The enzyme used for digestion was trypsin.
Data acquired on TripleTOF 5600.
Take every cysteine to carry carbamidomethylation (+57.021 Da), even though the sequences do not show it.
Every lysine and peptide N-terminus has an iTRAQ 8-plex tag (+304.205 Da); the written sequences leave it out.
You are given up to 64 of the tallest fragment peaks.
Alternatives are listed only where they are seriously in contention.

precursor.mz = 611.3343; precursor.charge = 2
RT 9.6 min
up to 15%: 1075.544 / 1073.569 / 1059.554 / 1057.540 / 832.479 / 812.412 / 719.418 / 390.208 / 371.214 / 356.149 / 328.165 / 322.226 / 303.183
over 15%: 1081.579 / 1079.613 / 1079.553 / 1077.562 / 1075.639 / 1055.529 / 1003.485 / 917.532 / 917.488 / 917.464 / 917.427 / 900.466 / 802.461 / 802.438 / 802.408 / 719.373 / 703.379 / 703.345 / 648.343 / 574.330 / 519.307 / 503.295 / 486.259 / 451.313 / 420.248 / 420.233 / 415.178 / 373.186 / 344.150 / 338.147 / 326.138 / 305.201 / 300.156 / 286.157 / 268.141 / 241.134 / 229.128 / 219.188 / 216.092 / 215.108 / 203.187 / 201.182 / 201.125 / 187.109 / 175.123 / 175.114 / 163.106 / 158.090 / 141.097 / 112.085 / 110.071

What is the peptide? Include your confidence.
  DVEALSQR | 0.99

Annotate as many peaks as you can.
420.23 b1 | 574.33 y5 | 802.44 y7 | 648.34 b3 | 286.16 y2-NH3 | 703.38 y6 | 519.31 b2 | 373.19 y3-NH3 | 503.30 y4 | 158.09 y1-NH3 | 486.26 y4-NH3 | 300.16 int VEA | 832.48 b5 | 303.18 y2 | 390.21 y3

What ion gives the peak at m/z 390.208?
m/z 390.208 represents y3, namely the last 3 residues (SQR), charge 1+.

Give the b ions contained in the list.
b1, b2, b3 and b5.

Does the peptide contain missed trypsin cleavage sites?
Missed sites: 0.